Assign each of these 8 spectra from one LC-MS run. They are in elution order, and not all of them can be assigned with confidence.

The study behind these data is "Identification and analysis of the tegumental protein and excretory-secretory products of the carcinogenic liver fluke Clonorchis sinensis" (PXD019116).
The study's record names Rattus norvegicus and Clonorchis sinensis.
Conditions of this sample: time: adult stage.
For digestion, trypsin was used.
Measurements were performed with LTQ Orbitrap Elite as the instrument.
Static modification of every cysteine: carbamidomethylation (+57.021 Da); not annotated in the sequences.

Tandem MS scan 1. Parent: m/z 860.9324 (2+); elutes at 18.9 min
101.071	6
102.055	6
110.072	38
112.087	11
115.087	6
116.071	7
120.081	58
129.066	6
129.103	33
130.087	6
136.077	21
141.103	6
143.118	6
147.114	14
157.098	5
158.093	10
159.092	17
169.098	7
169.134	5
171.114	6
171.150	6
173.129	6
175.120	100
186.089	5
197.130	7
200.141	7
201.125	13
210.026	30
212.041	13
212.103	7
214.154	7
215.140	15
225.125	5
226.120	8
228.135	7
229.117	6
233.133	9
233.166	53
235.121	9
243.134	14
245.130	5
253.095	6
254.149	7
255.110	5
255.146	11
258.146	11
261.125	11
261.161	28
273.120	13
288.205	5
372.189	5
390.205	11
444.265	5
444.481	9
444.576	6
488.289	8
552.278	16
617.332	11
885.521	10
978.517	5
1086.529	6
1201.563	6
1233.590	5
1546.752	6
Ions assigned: y1 175.12, y4 488.29, y5 617.33, y9^2 552.28, b2 261.16, b3 390.21, b10 1233.59, b13 1546.75, y1-NH3 158.09, y2-NH3 273.12, y10-NH3 1201.56, b3-H2O 372.19, b9-H2O 1086.53, a2 233.17, int. LE-CO 215.14, int. LE-H2O 225.13, int. LE 243.13, Imm-E 102.06, Imm-R-NH3 112.09, Imm-F 120.08
Shortlist:
1. FLELDTNRDEVVDR - probable
Mods: none
Precursor error: +4.3 ppm

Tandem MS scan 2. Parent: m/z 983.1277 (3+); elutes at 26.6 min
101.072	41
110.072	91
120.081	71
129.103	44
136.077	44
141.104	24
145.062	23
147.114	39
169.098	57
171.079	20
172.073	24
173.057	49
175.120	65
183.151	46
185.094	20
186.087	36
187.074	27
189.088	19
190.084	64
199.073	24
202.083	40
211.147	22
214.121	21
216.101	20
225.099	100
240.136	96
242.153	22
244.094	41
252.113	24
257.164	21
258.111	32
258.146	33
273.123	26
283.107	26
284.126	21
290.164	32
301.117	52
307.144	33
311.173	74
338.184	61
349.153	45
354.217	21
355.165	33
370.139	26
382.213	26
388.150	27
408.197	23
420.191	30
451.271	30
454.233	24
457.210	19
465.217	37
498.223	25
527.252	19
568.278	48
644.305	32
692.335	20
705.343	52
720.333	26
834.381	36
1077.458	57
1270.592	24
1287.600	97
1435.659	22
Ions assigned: y1 147.11, y4 454.23, y5 568.28, y6 705.34, y7 834.38, y10 1077.46, y12 1287.60, y12^2 644.31, b2 173.06, b3 301.12, b4 388.15, y1-H2O 129.10, b3-H2O 283.11, b4-H2O 370.14, a2 145.06, a3 273.12, int. AAA 214.12, int. PAA 240.14, int. GAL 242.15, int. GEG 244.09, int. AGE 258.11, int. DPA 284.13, int. PAAA 311.17, int. DPAA 355.17, int. PAAAA 382.21, Imm-Q 101.07, Imm-H 110.07, Imm-F 120.08, Imm-Y 136.08
Shortlist:
1. DGQSTTDPAAAAGEGALFPLGGEEHNSGYK - probable
Mods: none
Precursor error: +11.7 ppm

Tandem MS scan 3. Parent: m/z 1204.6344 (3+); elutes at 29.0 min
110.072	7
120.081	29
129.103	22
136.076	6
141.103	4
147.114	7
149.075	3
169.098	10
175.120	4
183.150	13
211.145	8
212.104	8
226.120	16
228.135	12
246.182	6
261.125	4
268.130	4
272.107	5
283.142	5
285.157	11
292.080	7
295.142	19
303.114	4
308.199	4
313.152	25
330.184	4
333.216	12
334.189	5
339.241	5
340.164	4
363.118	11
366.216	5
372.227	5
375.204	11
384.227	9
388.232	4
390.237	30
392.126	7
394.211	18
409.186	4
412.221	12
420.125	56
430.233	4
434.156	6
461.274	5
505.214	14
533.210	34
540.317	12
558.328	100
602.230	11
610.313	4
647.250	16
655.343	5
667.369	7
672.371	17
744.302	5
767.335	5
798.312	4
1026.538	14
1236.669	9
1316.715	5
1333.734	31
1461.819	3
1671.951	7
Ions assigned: y1 175.12, y4 388.23, y11 1026.54, y13 1236.67, y14 1333.73, y14^2 667.37, y15 1461.82, y17 1671.95, b2 292.08, b3 363.12, b4 434.16, b7 767.34, y14-NH3 1316.72, Imm-H 110.07, Imm-Y 136.08
Shortlist:
1. MCAAPVHPSDINTVQGVYPIKPPLPAVAGNEGVGR - probable
Mods: only the fixed ones
Precursor error: +11.8 ppm

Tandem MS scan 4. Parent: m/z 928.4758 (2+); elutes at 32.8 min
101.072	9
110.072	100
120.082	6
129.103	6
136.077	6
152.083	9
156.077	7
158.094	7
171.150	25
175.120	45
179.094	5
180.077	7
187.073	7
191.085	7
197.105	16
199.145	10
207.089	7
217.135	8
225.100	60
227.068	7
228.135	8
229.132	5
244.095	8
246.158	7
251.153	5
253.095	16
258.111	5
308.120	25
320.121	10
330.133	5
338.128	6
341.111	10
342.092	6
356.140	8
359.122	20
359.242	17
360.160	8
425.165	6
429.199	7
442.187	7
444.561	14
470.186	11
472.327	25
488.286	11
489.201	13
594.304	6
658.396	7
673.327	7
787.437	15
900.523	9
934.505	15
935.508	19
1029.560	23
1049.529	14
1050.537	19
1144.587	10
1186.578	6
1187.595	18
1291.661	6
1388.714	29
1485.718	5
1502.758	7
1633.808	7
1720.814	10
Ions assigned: y1 175.12, y2 246.16, y3 359.24, y4 472.33, y6 658.40, y7 787.44, y8 934.51, y9 1049.53, b2 199.15, y1-NH3 158.09, y2-NH3 229.13, a2 171.15, int. QDD 359.12, int. EADL 429.20, Imm-Q 101.07, Imm-H 110.07, Imm-F 120.08
Shortlist:
1. VVQDDIHDFEADLIAR - secure
Mods: none
Precursor error: +13.9 ppm
Looks chimeric with: HSMNPFDEIAVEEAIR (2+), giving b2 225.10, b3 356.14, b4 470.19, y4 488.29, y8 900.52, y9 1029.56, y10 1144.59, y11 1291.66, y12 1388.71, y13 1502.76, y14 1633.81

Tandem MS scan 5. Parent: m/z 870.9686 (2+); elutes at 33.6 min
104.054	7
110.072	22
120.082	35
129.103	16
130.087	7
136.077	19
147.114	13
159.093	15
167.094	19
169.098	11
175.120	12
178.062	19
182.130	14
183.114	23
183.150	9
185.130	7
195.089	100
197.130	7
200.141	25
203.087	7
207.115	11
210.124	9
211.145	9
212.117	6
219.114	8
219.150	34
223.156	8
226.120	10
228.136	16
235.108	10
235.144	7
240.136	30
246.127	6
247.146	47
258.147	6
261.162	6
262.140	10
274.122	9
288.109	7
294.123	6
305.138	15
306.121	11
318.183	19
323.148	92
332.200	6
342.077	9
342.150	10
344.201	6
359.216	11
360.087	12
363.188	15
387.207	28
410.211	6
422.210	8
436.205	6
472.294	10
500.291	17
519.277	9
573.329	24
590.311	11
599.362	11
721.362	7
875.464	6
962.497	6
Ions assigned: y1 147.11, y2 262.14, y7 721.36, b2 195.09, b3 323.15, b4 422.21, b5 519.28, b6 590.31, y1-H2O 129.10, y1-NH3 130.09, b3-H2O 305.14, b3-NH3 306.12, a2 167.09, int. PAA 240.14, int. SGL 258.15, int. AFL 332.20, int. LVM 344.20, int. PAAF 387.21, int. PAAFL 500.29, int. PAAFLV 599.36, Imm-M 104.05, Imm-H 110.07, Imm-F 120.08
Shortlist:
1. GHQVPAAFLVMASGLDK - secure
Mods: none
Precursor error: +11.4 ppm

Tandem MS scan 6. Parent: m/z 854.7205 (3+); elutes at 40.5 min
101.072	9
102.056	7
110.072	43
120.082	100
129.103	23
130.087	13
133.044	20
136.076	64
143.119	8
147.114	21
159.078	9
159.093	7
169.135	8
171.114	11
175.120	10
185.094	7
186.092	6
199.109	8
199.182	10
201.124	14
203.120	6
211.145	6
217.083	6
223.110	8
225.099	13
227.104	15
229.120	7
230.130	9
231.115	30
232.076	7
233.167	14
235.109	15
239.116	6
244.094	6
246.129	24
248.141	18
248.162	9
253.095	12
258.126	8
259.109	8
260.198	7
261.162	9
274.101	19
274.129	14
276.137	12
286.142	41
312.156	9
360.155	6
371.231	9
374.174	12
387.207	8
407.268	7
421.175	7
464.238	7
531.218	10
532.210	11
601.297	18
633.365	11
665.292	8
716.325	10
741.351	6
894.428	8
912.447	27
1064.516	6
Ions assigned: y1 147.11, y2 248.16, y4 464.24, y5 601.30, y6 716.33, y8 912.45, b2 276.14, y1-H2O 129.10, y1-NH3 130.09, b2-H2O 258.13, b2-NH3 259.11, b3-NH3 360.16, b5-H2O 531.22, b5-NH3 532.21, a1 101.07, a2 248.14, int. TG 159.08, int. ID-CO 201.12, int. SE 217.08, int. HS 225.10, int. ID 229.12, int. FI-CO 233.17, int. FS 235.11, int. DH 253.10, int. FI 261.16, int. VDP 312.16, int. FTGD 421.18, int. PVDHSE 665.29, Imm-E 102.06, Imm-H 110.07, Imm-F 120.08, Imm-Y 136.08
Shortlist:
1. QFTGDFIDDFSYVDPVDHSETK - probable
Mods: none
Precursor error: +6.3 ppm

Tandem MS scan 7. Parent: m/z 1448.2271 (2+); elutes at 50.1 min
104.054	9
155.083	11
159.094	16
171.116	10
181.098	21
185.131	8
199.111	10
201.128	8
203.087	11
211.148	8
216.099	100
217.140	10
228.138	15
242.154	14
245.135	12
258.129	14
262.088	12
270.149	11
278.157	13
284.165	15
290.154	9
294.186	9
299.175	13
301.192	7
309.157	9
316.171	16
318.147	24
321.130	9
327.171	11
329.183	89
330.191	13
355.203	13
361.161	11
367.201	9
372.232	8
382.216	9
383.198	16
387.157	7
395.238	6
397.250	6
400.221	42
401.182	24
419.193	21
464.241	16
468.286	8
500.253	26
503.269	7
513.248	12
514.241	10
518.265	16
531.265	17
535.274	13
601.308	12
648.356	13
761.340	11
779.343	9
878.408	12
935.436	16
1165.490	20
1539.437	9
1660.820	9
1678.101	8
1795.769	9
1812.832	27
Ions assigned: y2 278.16, y3 464.24, y4 535.27, y5 648.36, y7 878.41, y8 935.44, y16 1812.83, b2 216.10, b3 329.18, b4 400.22, b5 531.27, b4-H2O 382.22, b4-NH3 383.20, b5-H2O 513.25, b5-NH3 514.24, a3 301.19, a5 503.27, int. PG 155.08, int. PT-CO 171.12, int. PT-H2O 181.10, int. LA 185.13, int. PT 199.11, int. AM 203.09, int. ML-CO 217.14, int. NL 228.14, int. LQ 242.15, int. ML 245.14, int. TC 262.09, int. NLA 299.18, int. QPT-H2O 309.16, int. LAM 316.17, int. PGY 318.15, int. QPT 327.17, int. PGYT 419.19, int. PGYTV 518.27, Imm-M 104.05, Imm-W 159.09
Shortlist:
1. TNLAMLQPTIPGYTVTCVGDDIAWMK - probable
Mods: only the fixed ones
Precursor error: +13.1 ppm

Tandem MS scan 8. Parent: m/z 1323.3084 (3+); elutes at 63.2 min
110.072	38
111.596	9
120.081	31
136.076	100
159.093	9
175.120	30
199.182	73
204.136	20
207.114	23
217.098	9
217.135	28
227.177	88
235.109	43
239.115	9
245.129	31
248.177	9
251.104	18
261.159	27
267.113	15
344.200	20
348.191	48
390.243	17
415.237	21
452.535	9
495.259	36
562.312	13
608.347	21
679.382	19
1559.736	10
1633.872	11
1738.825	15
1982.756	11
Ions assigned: y2 204.14, y3 261.16, y4 348.19, y5 495.26, y6 608.35, y7 679.38, b2 227.18, b3 390.24, a2 199.18, int. YA-CO 207.11, int. FP-CO 217.14, int. YA 235.11, int. HE-CO 239.12, int. FP 245.13, int. YS 251.10, int. HE 267.11, int. PFV 344.20, int. PFVA 415.24, Imm-H 110.07, Imm-F 120.08, Imm-Y 136.08
Shortlist:
1. LIYAYSYSADFSHELADLGHESAEEFPFVAIFSGGK - uncertain